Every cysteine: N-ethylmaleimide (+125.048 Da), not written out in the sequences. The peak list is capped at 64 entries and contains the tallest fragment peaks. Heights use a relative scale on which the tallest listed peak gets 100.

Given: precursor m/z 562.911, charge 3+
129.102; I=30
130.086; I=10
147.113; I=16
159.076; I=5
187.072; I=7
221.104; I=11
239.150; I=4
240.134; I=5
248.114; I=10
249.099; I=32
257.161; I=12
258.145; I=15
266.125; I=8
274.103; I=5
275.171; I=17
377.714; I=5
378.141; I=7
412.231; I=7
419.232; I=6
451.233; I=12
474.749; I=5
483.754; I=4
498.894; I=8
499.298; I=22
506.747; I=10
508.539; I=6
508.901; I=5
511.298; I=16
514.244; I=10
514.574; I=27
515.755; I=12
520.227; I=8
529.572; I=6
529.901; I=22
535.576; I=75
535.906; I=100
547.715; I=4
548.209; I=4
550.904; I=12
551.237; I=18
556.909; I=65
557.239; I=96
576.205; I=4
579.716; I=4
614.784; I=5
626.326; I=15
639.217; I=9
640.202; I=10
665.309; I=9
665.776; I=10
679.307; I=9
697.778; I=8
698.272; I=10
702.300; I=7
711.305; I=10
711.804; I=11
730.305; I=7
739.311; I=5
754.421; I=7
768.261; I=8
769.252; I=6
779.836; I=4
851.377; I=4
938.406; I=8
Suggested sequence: QHEM[Oxidation]DEM[Oxidation]KDVHQK, almost certain, 99%
Mods: oxidation on M4 and oxidation on M7
Elemental formula: C67H107N21O26S2
Matched intensity: 56%
Backbone bonds with an ion: 10 of 12
Protein's organism: Drosophila melanogaster
Measured neutral mass: 1685.711 Da
Order not fixed by the main ion series: E3-D5
Interpreted peaks:
129.102; I=30 y1-H2O
130.086; I=10 y1-NH3
147.113; I=16 y1
159.076; I=5 ?
187.072; I=7 ?
221.104; I=11 ?
239.150; I=4 ?
240.134; I=5 ?
248.114; I=10 b2-H2O
249.099; I=32 b2-NH3
257.161; I=12 y2-H2O
258.145; I=15 y2-NH3
266.125; I=8 b2
274.103; I=5 ?
275.171; I=17 y2
377.714; I=5 y6²⁺
378.141; I=7 b3-NH3
412.231; I=7 y3
419.232; I=6 y7-CH4SO²⁺
451.233; I=12 y7²⁺
474.749; I=5 ?
483.754; I=4 y8-CH4SO²⁺
498.894; I=8 ?
499.298; I=22 ?
506.747; I=10 y8-H2O²⁺
508.539; I=6 ?
508.901; I=5 ?
511.298; I=16 y4
514.244; I=10 ?
514.574; I=27 ?
515.755; I=12 y8²⁺
520.227; I=8 y12³⁺
529.572; I=6 ?
529.901; I=22 ?
535.576; I=75 ?
535.906; I=100 ?
547.715; I=4 ?
548.209; I=4 ?
550.904; I=12 ?
551.237; I=18 ?
556.909; I=65 prec-H2O³⁺
557.239; I=96 prec-NH3³⁺
576.205; I=4 ?
579.716; I=4 b9-H2O²⁺
614.784; I=5 ?
626.326; I=15 y5
639.217; I=9 b5-H2O
640.202; I=10 b5-NH3
665.309; I=9 ?
665.776; I=10 ?
679.307; I=9 y11-CH4SO²⁺
697.778; I=8 b11-H2O²⁺
698.272; I=10 b11-NH3²⁺
702.300; I=7 y11-H2O²⁺
711.305; I=10 y11²⁺
711.804; I=11 y11²⁺ 13C
730.305; I=7 ?
739.311; I=5 ?
754.421; I=7 y6
768.261; I=8 b6-H2O
769.252; I=6 b6-NH3
779.836; I=4 y12²⁺
851.377; I=4 ?
938.406; I=8 ?

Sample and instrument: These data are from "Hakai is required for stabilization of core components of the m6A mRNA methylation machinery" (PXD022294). Taxon: Drosophila melanogaster. Sample conditions: strain: S2R+; material: cells; genotype: control knockdown (lacZ dsRNA). For digestion, trypsin was used. These are HCD spectra acquired on Q Exactive Plus.